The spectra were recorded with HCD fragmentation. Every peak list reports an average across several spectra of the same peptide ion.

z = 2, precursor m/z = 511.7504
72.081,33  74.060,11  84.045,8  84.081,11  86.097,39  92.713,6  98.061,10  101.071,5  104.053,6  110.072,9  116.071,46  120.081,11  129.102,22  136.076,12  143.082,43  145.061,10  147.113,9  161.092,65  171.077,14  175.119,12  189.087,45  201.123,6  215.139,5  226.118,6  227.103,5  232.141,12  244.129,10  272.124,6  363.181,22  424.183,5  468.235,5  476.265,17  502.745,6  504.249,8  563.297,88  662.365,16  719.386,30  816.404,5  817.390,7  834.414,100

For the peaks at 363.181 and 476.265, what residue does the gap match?
gap=113.084; residue=leucine or isoleucine (L/I); residue mass=113.084

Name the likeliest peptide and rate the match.
1) STN[+0.9840]GVSIMGR 99%

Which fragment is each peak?
72.081 is immonium V; 74.060 is immonium T; 86.097 is immonium L/I; 104.053 is immonium M; 161.092 is a2; 171.077 is b2-H2O; 175.119 is y1; 189.087 is b2; 201.123 is internal SI; 226.118 is internal GVS-H2O; 232.141 is y2; 244.129 is internal GVS; 272.124 is internal N[+0.9840]GV; 363.181 is y3; 468.235 is y9^2; 476.265 is y4; 502.745 is parent-H2O^2; 563.297 is y5; 662.365 is y6; 719.386 is y7; 816.404 is y8-H2O; 817.390 is y8-NH3; 834.414 is y8

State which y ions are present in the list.
y1, y2, y3, y4, y5, y6, y7, y8 and y9.

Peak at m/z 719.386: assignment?
mz=719.386; ion=y7; description=the last 7 residues (GVSIMGR), charge 1+

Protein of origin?
Uncharacterized protein YgeY (ygeY, P65807), residues 348 to 357.